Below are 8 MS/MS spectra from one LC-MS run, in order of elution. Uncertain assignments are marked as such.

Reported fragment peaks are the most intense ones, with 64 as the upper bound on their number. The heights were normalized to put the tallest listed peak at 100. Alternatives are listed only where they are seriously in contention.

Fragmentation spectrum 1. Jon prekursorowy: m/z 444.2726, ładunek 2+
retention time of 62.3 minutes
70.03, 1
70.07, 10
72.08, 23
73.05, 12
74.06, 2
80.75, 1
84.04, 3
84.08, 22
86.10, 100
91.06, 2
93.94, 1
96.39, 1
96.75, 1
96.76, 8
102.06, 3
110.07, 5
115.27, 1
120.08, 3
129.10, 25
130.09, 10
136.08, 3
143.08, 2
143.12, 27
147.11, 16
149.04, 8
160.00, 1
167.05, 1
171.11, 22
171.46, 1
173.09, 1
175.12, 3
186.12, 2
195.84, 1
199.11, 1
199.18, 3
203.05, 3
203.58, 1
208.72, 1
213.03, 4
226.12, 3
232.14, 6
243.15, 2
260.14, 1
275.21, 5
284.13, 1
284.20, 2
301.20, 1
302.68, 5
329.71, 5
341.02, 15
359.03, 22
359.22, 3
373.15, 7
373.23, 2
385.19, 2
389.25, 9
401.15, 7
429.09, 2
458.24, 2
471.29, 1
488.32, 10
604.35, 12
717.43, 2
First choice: no peptide assigned
Measured neutral mass: 886.531 Da

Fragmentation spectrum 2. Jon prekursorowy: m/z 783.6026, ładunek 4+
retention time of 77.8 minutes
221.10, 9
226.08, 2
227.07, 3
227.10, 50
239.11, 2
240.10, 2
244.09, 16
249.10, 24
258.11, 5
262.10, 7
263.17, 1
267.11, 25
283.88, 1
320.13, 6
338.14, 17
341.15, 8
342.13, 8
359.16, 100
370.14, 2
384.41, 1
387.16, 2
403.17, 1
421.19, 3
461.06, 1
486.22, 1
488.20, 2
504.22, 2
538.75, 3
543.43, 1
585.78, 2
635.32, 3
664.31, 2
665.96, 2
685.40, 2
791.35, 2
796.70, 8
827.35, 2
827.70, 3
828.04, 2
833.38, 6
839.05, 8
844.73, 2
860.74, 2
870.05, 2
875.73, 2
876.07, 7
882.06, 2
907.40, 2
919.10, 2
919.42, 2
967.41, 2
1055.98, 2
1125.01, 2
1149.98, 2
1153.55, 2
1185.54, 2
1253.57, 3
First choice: none found
Measured neutral mass: 3130.381 Da

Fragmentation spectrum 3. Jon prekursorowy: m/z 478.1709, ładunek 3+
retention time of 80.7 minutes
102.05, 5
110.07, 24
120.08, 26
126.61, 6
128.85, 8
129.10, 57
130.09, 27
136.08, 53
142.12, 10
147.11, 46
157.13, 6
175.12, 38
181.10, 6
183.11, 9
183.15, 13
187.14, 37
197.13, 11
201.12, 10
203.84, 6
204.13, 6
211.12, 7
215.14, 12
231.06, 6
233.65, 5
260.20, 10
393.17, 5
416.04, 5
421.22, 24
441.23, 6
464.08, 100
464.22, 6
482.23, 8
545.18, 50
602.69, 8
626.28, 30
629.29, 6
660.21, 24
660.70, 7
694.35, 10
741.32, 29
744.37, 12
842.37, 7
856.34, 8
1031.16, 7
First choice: not identified
Measured neutral mass: 1431.491 Da

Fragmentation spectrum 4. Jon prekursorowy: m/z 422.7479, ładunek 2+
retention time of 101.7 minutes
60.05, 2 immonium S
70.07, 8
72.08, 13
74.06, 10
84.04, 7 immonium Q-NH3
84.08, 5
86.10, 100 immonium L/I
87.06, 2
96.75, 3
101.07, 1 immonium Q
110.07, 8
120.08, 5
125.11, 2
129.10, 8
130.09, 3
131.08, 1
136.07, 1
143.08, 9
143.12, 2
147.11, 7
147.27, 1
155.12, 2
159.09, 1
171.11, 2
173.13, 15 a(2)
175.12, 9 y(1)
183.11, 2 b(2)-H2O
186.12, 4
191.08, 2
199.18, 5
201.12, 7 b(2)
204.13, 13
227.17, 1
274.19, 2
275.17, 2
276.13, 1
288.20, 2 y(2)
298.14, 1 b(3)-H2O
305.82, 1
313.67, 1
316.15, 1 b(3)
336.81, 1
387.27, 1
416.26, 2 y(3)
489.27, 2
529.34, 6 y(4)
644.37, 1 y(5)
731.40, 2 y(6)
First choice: LSDLQIR (probable)
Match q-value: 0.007
From protein: GOLD domain-containing protein (TRIADDRAFT_38009, B3S308)
Measured neutral mass: 843.481 Da

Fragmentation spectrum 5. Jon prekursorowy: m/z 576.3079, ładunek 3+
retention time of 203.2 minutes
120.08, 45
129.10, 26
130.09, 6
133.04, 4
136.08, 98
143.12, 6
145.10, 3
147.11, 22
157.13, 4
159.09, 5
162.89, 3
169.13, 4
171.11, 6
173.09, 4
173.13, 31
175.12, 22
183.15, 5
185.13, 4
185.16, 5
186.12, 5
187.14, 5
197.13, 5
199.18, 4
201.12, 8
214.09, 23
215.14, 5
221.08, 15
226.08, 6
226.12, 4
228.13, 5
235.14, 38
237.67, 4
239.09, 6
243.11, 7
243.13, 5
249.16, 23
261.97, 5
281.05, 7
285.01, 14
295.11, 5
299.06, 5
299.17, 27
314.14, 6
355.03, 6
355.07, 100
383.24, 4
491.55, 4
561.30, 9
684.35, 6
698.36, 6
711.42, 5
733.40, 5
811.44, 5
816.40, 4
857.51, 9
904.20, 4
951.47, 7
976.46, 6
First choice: not identified
Measured neutral mass: 1725.902 Da

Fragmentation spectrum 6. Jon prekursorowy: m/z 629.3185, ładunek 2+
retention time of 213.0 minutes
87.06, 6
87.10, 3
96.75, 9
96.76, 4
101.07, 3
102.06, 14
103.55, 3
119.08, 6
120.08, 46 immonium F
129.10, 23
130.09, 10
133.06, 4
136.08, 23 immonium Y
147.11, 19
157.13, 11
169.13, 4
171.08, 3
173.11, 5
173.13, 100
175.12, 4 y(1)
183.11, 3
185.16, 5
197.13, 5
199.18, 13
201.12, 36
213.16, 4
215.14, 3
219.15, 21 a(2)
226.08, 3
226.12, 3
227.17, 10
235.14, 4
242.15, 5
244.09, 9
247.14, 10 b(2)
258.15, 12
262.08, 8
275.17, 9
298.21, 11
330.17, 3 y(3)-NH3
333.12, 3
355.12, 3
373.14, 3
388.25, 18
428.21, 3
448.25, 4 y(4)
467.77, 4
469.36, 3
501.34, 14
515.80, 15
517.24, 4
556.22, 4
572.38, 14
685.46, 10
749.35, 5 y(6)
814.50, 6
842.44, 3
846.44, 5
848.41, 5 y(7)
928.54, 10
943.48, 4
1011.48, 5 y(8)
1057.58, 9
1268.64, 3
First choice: FVYVWDTATR (possible)
Measured neutral mass: 1256.622 Da
Probably co-isolated: SLENEIAILQK, 2+, precursor 629.36. Ions: y(1) 147.11, b(2) 201.12, y(2) 275.17, y(3) 388.25, y(4) 501.34, y(5) 572.38, y(6) 685.46, y(7) 814.50, y(8) 928.54, y(9) 1057.58

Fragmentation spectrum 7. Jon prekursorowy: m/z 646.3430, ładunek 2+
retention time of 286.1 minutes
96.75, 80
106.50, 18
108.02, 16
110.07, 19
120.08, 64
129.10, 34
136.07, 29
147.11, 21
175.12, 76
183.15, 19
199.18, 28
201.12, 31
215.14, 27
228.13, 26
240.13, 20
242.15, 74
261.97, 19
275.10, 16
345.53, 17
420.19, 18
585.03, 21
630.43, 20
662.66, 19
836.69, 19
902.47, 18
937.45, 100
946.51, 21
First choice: no reliable match
Measured neutral mass: 1290.671 Da

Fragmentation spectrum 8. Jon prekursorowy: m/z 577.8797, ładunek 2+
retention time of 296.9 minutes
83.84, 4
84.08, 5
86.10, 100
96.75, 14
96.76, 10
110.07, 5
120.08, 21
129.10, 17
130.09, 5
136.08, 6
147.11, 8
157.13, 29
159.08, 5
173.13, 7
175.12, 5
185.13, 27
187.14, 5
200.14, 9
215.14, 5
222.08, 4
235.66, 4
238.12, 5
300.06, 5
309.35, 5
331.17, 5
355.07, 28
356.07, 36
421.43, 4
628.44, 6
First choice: unidentified
Measured neutral mass: 1153.745 Da

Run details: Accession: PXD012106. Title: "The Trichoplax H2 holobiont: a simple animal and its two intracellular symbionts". The sample was prepared from Trichoplax sp. H2. The sample: material: whole animals. The protein sample was treated with trypsin for digestion. The peptide ions were fragmented by HCD; the mass spectrometer was Q Exactive.